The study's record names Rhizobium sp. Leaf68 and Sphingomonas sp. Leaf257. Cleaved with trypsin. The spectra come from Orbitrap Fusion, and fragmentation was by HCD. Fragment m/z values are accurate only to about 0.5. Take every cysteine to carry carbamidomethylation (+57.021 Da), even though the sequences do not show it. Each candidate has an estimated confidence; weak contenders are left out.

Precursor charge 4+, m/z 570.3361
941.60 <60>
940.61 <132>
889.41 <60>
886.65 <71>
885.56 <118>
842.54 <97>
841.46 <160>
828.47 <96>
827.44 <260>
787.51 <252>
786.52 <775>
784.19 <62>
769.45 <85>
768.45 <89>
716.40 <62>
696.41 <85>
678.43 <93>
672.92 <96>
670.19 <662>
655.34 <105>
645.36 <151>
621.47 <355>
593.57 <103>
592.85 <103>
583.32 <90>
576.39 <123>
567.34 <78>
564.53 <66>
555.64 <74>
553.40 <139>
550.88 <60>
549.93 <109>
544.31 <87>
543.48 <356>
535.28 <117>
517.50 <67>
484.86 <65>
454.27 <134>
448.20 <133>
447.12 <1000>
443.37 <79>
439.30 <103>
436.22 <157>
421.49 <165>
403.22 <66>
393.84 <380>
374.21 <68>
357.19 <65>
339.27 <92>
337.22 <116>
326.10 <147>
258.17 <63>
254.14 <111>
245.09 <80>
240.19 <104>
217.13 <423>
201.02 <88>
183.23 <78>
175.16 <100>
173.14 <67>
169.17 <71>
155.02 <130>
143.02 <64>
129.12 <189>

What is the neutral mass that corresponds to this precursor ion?
2277.315 Da, calculated as (m/z − 1.00728) × 4.

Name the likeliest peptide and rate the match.
1. MIEKPLDLPGVTVVPLKTTAR, 99%

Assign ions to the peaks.
175.16: y1
217.13: a2
245.09: b2
374.21: b3
393.84: y7²⁺
443.37: y8²⁺
447.12: y13³⁺
543.48: y10²⁺
576.39: y5
592.85: y11²⁺
621.47: y12²⁺
670.19: y13²⁺
768.45: y7-H2O
784.19: y15²⁺
786.52: y7
787.51: y7+i
827.44: b7
828.47: b7+i
885.56: y8
886.65: y8+i
940.61: b8
941.60: b8+i

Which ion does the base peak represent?
You are looking at y13³⁺ at m/z 447.12, which corresponds to the last 13 residues (PGVTVVPLKTTAR), charge 3+.